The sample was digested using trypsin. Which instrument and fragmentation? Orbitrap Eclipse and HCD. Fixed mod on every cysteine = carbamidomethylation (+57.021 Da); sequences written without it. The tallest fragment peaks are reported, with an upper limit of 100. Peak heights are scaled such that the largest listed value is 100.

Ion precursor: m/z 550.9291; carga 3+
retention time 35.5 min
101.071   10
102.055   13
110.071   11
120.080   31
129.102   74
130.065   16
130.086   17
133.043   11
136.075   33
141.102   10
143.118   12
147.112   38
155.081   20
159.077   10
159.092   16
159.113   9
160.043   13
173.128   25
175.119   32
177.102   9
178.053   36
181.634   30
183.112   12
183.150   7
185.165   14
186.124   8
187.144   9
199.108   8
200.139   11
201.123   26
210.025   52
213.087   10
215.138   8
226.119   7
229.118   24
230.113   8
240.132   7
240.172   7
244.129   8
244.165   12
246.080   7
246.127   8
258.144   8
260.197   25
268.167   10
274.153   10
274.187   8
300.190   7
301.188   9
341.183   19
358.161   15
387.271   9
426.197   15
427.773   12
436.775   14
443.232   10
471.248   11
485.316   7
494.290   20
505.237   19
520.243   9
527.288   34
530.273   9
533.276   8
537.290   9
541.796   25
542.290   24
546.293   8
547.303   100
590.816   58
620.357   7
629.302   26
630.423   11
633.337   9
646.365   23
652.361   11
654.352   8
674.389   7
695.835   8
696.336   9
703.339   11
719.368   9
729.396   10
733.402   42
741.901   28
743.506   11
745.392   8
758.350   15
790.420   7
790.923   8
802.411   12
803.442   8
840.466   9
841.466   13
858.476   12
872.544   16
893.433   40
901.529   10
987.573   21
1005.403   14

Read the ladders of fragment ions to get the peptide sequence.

The precursor is at m/z 550.9291, its charge is 3+, and its neutral mass is 1649.765 Da.

y series from the C-terminal end, starting value H2O + H+ (19.018):
y1 175.119: +156.101 = R
y2 274.187: +99.068 = V
y3 387.271: +113.084 = L/I
y4 547.303: +160.032 = C(+57.02)
y5 646.365: +99.062 = V
y6 733.402: +87.037 = S
y7 893.433: +160.031 = C(+57.02)
Beyond the last y ion, up to the whole peptide (MH+): 757.34 = a gap, not read here

b series, N-terminal residue first, counted from a proton (1.007):
b2 258.144: +257.137 = a mass that would fit E + K, or R + T
b? 629.302: +371.158 = a gap, not read here
b? 758.350: +129.048 = E
b? 1005.403: +247.053 = a mass that would fit C(+57.02) + S

Reading, N- to C-terminus: <gap 257.137><gap 371.158>ECSVCLVR (unresolved stretches are given as masses). L is written for L/I.

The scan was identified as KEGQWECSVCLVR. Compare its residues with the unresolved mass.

The gap of 257.137 is KE, calculated 257.138.
The gap of 371.158 is GQW, calculated 371.159.
The peptide's calculated mass is 1649.765 Da.

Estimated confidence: 99%
Labelled peaks: 101.071 Imm-Q; 102.055 Imm-E; 133.043 Imm-C(cam); 159.092 Imm-W; 175.119 y1; 240.132 b2-H2O; 258.144 b2; 274.153 y4²⁺; 274.187 y2; 387.271 y3; 426.197 b4-NH3; 530.273 y4-NH3; 547.303 y4; 629.302 b5; 646.365 y5; 733.402 y6; 758.350 b6; 893.433 y7; 1005.403 b8